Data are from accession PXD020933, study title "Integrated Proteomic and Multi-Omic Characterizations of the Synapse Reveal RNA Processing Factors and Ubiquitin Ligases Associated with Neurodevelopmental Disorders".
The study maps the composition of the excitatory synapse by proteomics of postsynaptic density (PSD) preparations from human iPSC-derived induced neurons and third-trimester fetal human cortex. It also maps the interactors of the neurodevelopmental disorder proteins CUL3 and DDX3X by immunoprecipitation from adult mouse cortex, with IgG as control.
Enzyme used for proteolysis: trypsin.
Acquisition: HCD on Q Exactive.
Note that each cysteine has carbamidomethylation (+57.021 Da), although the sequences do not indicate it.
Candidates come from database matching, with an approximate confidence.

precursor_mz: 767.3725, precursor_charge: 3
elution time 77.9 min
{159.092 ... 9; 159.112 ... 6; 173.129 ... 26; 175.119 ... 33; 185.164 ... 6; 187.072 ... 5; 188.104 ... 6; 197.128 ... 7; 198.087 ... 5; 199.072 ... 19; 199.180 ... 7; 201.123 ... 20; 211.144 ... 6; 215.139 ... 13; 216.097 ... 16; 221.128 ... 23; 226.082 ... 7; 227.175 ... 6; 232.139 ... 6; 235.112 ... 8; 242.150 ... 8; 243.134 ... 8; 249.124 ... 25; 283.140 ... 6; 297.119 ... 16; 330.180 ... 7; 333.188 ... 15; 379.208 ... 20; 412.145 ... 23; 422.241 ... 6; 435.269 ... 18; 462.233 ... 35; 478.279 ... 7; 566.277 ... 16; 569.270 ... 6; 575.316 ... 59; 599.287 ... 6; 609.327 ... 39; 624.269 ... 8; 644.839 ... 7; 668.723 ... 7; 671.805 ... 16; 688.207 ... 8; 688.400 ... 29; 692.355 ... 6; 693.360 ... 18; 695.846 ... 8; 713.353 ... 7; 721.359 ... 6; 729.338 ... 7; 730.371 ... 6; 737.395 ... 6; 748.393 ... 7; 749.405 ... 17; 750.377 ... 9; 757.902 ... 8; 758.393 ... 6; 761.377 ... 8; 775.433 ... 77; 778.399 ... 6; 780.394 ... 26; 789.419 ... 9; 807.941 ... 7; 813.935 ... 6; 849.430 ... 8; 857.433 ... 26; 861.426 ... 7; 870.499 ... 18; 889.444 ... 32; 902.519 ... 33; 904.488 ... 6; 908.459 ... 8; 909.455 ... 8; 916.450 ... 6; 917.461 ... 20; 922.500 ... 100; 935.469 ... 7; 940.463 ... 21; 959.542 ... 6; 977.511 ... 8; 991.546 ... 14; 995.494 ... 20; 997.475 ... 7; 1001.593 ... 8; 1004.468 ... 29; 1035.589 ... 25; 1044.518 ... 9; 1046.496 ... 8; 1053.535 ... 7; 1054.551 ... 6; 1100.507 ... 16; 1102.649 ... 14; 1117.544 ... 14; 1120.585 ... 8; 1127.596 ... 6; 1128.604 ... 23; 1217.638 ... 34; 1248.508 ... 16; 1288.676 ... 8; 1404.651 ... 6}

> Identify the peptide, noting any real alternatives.
QSSGEKLM[Oxidation]DGSEIFSLLESAR, 0.99

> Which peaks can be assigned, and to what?
y1 175.119
a2 188.104
b2-H2O 198.087
b2-NH3 199.072
b2 216.097
y3 333.188
y7-H2O^2 379.208
y4 462.233
y5 575.316
b6-H2O 599.287
b12-H2O^2 624.269
y6 688.400
b7-NH3 713.353
b7 730.371
precursor-H2O^3 761.377
y7 775.433
y8-H2O 904.488
y8 922.500
y9 1035.589
b12-NH3 1248.508

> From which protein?
Band 4.1-like protein 3 (EPB41L3, Q9Y2J2, Homo sapiens), residues 786 to 806; it is shared, with other genes numbering 1.